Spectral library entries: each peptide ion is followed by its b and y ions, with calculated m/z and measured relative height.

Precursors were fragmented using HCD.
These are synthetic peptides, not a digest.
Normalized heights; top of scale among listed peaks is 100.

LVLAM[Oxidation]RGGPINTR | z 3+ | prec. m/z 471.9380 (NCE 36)
    175.119|42 [y1]
    213.160|26 [b2]
    276.167|5 [y2]
    329.188|5 [y6 2+]
    390.210|5 [y3]
    435.749|4 [y8 2+]
    509.267|5 [y9 2+]
    544.785|15 [y10 2+]
    569.824|100 [b11 2+]
    600.346|7 [y5]
    601.327|29 [y11 2+]
    650.861|10 [y12 2+]
    657.368|5 [y6]
    714.389|19 [y7]

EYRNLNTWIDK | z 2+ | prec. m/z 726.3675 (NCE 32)
    147.113|45 [y1]
    262.140|100 [y2]
    293.113|1 [b2]
    375.224|37 [y3]
    395.696|3 [b6 2+]
    446.220|10 [b7 2+]
    449.214|7 [b3]
    539.259|4 [b8 2+]
    561.303|12 [y4]
    563.257|5 [b4]
    580.315|1 [y9 2+]
    661.846|30 [y10 2+]
    662.351|28 [y5]
    676.341|8 [b5]
    776.394|5 [y6]
    790.384|22 [b6]
    889.478|2 [y7]
    891.432|63 [b7]
    1003.521|4 [y8]
    1077.511|54 [b8]
    1159.622|1 [y9]
    1190.595|31 [b9]
    1305.622|32 [b10]

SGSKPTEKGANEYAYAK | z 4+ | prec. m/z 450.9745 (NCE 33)
    145.061|13 [b2]
    147.113|56 [y1]
    191.110|2 [y3 2+]
    218.150|62 [y2]
    226.629|3 [y4 2+]
    308.160|5 [y5 2+]
    360.188|6 [b4]
    381.213|48 [y3]
    436.727|4 [b9 2+]
    452.250|100 [y4]
    457.241|3 [b5]
    472.246|14 [b10 2+]
    529.267|16 [b11 2+]
    571.953|3 [y16 3+]
    593.789|21 [b12 2+]
    615.314|27 [y5]
    675.320|3 [b13 2+]
    687.331|13 [b7]
    721.352|13 [y13 2+]
    744.356|5 [y6]
    815.426|3 [b8]
    929.436|2 [y8]
    986.458|5 [y9]

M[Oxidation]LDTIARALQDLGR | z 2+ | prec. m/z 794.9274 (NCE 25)
    175.119|8 [y1]
    232.140|3 [y2]
    261.127|2 [b2]
    345.224|100 [y3]
    376.154|2 [b3]
    460.251|4 [y4]
    477.201|2 [b4]
    556.830|2 [y10 2+]
    588.310|2 [y5]
    590.285|3 [b5]
    607.354|78 [y11 2+]
    622.819|4 [b11 2+]
    664.868|3 [y12 2+]
    772.431|9 [y7]
    817.424|2 [b7]
    1001.545|2 [b9]
    1244.630|51 [b11]
    1357.714|3 [b12]
    1414.736|5 [b13]

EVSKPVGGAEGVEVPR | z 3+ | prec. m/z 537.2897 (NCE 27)
    175.119|4 [y1]
    229.118|13 [b2]
    272.172|27 [y2]
    300.179|7 [y5 2+]
    328.690|4 [y6 2+]
    371.240|25 [y3]
    393.211|4 [y7 2+]
    477.748|4 [b10 2+]
    500.283|100 [y4]
    506.259|8 [b11 2+]
    583.812|13 [y12 2+]
    599.351|18 [y5]
    647.859|2 [y13 2+]
    656.373|66 [y6]
    691.375|32 [y14 2+]
    718.375|4 [b15 2+]
    785.415|15 [y7]
    825.446|9 [b9]
    954.489|3 [b10]
    970.495|3 [y10]
    1011.511|10 [b11]
    1166.616|3 [y12]

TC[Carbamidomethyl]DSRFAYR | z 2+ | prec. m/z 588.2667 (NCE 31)
    175.119|27 [y1]
    262.086|8 [b2]
    338.182|3 [y2]
    377.113|1 [b3]
    400.214|100 [y6 2+]
    409.219|4 [y3]
    457.728|8 [y7 2+]
    537.743|2 [y8 2+]
    556.288|15 [y4]
    620.246|2 [b5]
    838.351|9 [b7]
    1001.415|16 [b8]

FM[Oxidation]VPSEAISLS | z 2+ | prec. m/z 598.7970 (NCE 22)
    106.050|32 [y1]
    219.134|50 [y2]
    295.111|28 [b2]
    306.166|33 [y3]
    394.180|39 [b3]
    419.250|10 [y4]
    707.307|30 [b6]
    778.344|86 [b7]
    803.415|24 [y8]
    891.428|100 [b8]
    978.460|79 [b9]

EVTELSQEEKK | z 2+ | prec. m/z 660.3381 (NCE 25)
    147.113|10 [y1]
    229.118|22 [b2]
    275.208|17 [y2]
    330.166|8 [b3]
    404.250|7 [y3]
    431.237|4 [y7 2+]
    459.209|13 [b4]
    495.759|7 [y8 2+]
    533.293|7 [y4]
    546.283|100 [y9 2+]
    572.293|7 [b5]
    595.817|11 [y10 2+]
    659.325|3 [b6]
    661.352|10 [y5]
    748.384|59 [y6]
    861.468|39 [y7]
    916.426|1 [b8]
    990.510|25 [y8]
    1045.468|8 [b9]
    1091.558|60 [y9]
    1173.563|3 [b10]